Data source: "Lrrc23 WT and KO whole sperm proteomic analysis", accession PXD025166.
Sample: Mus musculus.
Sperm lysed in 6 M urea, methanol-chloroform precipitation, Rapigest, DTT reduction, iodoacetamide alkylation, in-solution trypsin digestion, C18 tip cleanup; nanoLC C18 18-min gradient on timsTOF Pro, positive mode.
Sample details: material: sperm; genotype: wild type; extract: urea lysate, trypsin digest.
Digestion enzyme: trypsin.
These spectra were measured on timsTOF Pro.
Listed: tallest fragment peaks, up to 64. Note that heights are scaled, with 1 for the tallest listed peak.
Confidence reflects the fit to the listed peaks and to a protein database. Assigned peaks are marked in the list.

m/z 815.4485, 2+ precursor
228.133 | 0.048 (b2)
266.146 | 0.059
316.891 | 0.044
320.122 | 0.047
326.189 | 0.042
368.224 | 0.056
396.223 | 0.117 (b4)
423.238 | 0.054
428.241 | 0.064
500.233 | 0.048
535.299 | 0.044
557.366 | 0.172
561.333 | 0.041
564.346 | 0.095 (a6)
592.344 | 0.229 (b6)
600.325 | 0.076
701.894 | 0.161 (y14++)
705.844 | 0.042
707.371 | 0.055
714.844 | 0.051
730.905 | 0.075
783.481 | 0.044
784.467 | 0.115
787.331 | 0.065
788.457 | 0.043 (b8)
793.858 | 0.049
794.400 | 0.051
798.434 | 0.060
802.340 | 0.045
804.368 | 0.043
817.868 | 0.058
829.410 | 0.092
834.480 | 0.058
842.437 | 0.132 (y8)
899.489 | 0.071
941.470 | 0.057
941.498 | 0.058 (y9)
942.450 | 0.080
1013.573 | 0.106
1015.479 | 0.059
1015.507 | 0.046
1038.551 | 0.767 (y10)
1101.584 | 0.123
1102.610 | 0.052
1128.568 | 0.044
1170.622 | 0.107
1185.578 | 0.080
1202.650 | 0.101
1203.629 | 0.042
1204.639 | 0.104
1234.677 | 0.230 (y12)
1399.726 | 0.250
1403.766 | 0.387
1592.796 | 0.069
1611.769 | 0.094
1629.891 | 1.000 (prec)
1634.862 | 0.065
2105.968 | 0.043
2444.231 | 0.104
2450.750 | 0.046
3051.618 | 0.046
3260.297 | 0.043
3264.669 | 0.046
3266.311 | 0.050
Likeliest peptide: (+57.02)-LGPAPVPVGPLSPESR
Probability correct: 0.35
Neutral mass: 1628.882 Da